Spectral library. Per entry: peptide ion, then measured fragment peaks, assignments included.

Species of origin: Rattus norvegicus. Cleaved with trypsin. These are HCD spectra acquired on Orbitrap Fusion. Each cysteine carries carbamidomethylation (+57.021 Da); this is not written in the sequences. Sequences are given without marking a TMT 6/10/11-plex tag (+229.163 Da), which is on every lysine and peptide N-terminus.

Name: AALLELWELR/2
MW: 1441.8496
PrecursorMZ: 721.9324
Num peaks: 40
156.11 5
158.09 10 y1-NH3
159.09 34 immonium W
175.12 42 y1
188.16 5
215.14 5 LE-CO internal
230.17 47 whole tag
243.13 7 LE internal
271.18 12 y2-NH3
273.21 18 a1
288.20 60 y2
300.17 7 LW internal
301.21 30 b1
316.13 8 WE internal
344.25 10 a2
356.22 7 LLE internal
372.25 39 b2
427.26 5 ALLE internal
429.21 8 ELW internal
457.33 8 a3
485.33 45 b3
586.30 5 y4-NH3
598.41 37 b4
603.33 7 y4
699.46 9 a5
716.41 28 y5
727.46 100 b5
812.55 7 a6
840.54 54 b6
845.45 10 y6
958.54 15 y7
998.62 6 a7
1026.61 11 b7
1071.62 15 y8
1142.66 26 y9
1155.66 12 b8
1213.69 18
1267.71 6
1284.73 46
1287.74 37
Reliability: 0.99

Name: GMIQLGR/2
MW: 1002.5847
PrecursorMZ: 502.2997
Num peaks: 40
120.08 8
158.09 35 y1-NH3
175.12 64 y1
181.10 7
188.16 8
197.13 7
214.15 8 IQ-CO internal
215.11 17 y2-NH3
230.17 55 whole tag
232.14 11 y2
242.15 15 IQ internal
248.18 21
287.19 30 b1
328.20 15 y3-NH3
330.23 8
345.22 13 y3
372.28 8
373.19 8 MIQ internal
376.28 19
390.24 26 a2
400.28 19
418.23 87 b2
456.26 8 y4-NH3
473.28 10 y4
531.32 100 b3
548.34 22
586.37 13 y5
631.38 19 a4
659.37 91 b4
717.41 9 y6
727.44 10
744.46 7 a5
772.46 12 b5
774.43 22
828.44 8
829.48 8 b6
831.45 9
845.46 56
846.46 82
848.47 49
Reliability: 0.99

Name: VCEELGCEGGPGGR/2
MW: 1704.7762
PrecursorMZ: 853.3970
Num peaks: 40
133.04 8 immonium C(cam)
155.08 7 GP internal
158.09 11 y1-NH3
172.11 7
175.12 23 y1
186.15 6
188.16 10
212.10 9 GGP internal
229.13 11
230.17 100 whole tag
230.18 6
262.09 7 CE-CO internal
269.12 7 GGPG internal
272.14 8 y3-NH3
290.08 18 CE internal
301.24 24 a1
326.18 11
329.24 20 b1
369.19 25 y4-NH3
386.22 12 y4
419.12 18 CEE internal
426.21 13 y5-NH3
443.24 7 y5
461.28 7 a2
483.23 8 y6-NH3
489.27 15 b2
500.26 34 y6
590.32 11 a3
618.31 18 b3
719.36 13 a4
747.35 29 b4
846.35 11 y9
860.44 13 b5
917.46 13 b6
959.44 12 y10
1049.50 8 a7
1077.49 7 b7
1088.48 8 y11
1377.55 11 y13
1547.66 8
Reliability: 0.99